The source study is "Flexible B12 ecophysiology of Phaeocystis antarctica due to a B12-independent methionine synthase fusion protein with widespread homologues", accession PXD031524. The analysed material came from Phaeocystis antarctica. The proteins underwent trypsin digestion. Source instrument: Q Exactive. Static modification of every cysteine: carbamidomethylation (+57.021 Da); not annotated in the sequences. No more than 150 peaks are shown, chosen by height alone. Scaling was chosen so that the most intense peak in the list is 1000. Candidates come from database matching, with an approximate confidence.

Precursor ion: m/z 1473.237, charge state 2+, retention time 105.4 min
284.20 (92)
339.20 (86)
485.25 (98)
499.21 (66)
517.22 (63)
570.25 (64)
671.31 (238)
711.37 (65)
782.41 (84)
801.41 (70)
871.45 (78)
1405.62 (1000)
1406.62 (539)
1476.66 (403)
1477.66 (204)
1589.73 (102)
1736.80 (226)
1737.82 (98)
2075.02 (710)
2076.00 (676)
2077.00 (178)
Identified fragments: y3 485.25, y5 671.31, y12 1405.62, y13 1476.66, y14 1589.73, y15 1736.80, y18 2075.02, b3 284.20, b10 871.45, b8-H2O 711.37, b9-H2O 782.41, int PLQ 339.20, y12 iso1 1406.62, y13 iso1 1477.66
Best match: IVAATASDAAPLQFLAPYSGCAVGEYFR
How sure: 0.90
Next best: none close
Modifications: only the fixed ones
Monoisotopic mass: 2944.4429 Da
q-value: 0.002
From protein: ATP synthase subunit alpha (PANT1444_LOCUS12578, A0A7S0HS29)
Observed mass: 2944.459 Da
Specificity: one end was not made by the enzyme